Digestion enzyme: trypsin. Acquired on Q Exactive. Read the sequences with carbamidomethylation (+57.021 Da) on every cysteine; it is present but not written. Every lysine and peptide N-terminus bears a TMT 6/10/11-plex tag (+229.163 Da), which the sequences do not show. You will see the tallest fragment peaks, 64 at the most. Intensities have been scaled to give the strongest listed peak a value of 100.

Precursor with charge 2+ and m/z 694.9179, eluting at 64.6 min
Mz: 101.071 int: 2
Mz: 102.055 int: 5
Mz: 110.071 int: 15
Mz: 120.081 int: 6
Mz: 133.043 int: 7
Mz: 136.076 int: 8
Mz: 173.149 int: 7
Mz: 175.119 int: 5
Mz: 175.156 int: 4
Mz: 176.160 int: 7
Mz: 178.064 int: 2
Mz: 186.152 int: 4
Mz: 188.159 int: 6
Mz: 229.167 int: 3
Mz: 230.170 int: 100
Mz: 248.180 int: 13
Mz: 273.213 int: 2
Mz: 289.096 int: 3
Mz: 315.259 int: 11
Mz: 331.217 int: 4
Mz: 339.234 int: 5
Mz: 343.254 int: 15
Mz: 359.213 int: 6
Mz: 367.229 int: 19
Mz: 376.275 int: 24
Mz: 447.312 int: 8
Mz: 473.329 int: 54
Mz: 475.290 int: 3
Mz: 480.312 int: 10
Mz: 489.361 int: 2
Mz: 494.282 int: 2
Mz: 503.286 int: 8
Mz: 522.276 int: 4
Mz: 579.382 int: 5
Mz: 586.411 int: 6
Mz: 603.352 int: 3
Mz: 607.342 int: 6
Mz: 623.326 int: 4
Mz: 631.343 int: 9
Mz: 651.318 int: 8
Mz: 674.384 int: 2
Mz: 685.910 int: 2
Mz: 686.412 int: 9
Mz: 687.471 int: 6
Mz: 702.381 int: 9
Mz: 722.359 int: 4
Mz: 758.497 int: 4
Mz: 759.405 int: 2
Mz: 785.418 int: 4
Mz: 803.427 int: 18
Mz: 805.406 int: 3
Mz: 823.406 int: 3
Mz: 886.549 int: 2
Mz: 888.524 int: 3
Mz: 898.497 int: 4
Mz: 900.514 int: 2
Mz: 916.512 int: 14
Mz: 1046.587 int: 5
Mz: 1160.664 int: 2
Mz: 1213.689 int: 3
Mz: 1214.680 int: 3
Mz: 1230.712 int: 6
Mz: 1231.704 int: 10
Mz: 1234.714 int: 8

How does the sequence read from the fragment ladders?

Charge 2+ and m/z 694.9179 put the neutral mass of the precursor at 1387.821 Da.

The y series is read from the C-terminus and starts from water plus a proton (19.018):
y1 376.275: +357.257 = K(+229.16)
y2 473.329: +97.054 = P
y3 586.411: +113.082 = L/I
y5 758.497: +172.086 = possibly A + T (order not shown)
y6 886.549: +128.052 = Q
y7 1046.587: +160.038 = C(+57.02)
Last y -> MH+ (whole peptide): 342.24 = L/I with the terminal +229.16

b series, read from the N-terminus, starting from a proton (1.007):
b1 343.254: +342.247 = L/I with the terminal +229.16
b2 503.286: +160.032 = C(+57.02)
b3 631.343: +128.057 = Q
b4 702.381: +71.038 = A
b5 803.427: +101.046 = T
b6 916.512: +113.085 = L/I
Remainder from the last b ion to MH+ minus water: 454.31 = possibly K(+229.16) + P (order not shown)

Sequence matched: LCQATLPK (theoretical mass 1387.826 Da). The ladders do not distinguish L from I.

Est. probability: 99%
Fragment ions:
mz,ion
230.17,cleaved tag
473.33,y2
376.28,y1
803.43,b5
343.25,b1
916.51,b6
315.26,a1
631.34,b3
686.41,prec-17(2+)
702.38,b4
503.29,b2
133.04,immonium C(cam)
586.41,y3
1046.59,y7
785.42,b5-18
898.50,b6-18
758.50,y5
603.35,a3
475.29,a2
101.07,immonium Q
685.91,prec-18(2+)
674.38,a4
886.55,y6